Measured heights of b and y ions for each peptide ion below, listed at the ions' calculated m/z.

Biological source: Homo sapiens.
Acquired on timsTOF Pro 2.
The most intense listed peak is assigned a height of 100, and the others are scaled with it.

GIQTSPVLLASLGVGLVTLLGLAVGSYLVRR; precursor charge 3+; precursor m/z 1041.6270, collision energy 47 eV
400.219; I=49 = b4
487.251; I=23 = b5
683.372; I=43 = b7
943.583; I=45 = y18 2+
1028.636; I=60 = y20 2+
1072.152; I=94 = y21 2+
1270.289; I=45 = y25 2+
1318.815; I=100 = y26 2+

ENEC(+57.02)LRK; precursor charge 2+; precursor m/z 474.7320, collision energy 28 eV
303.214; I=58 = y2
373.135; I=80 = b3
416.298; I=100 = y3
576.329; I=29 = y4
802.351; I=16 = b6

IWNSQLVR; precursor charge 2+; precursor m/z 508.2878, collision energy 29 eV
274.187; I=16 = y2
300.171; I=31 = b2
387.271; I=12 = y3
515.330; I=15 = y4
602.362; I=29 = y5
716.405; I=100 = y6
902.484; I=32 = y7